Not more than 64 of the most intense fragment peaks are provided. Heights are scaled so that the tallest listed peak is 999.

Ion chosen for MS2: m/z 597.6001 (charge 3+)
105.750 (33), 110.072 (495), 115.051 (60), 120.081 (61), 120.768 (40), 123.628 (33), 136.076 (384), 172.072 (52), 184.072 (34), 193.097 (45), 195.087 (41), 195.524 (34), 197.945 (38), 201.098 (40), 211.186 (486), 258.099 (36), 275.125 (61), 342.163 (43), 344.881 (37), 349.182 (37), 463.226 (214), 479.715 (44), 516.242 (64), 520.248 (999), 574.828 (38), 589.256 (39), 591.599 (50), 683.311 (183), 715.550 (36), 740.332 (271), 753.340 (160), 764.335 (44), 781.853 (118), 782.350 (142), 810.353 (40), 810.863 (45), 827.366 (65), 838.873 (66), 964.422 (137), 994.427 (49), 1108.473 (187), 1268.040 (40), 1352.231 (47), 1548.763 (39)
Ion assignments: 349.182: y3 +SSR; 463.226: y5 +GG; 520.248: y6 +G; 683.311: y7 +Y; 342.163: y7^2; 740.332: y8 +G; 827.366: y9 +S; 753.340: y16^2; 781.853: y17^2 +G; 838.873: y19^2 +GG; 115.051: b2 +GG; 172.072: b3 +G; 964.422: b12; 1108.473: b14 +SG; 591.599: precursor-H2O^3; 120.081: immonium F; 136.076: immonium Y; 782.350: y17^2 iso1
Candidate sequences:
1. GGGGGGGRFSSSSGYGGGSSR (almost certain, 99%)
Explained intensity: 62%; Bond coverage: 10 of 20; From protein: Keratin, type I cytoskeletal 9 (KRT9, P35527); Location: 39-59; Taxon: Homo sapiens

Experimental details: Organism of origin: Homo sapiens. Spectra were acquired by HCD fragmentation.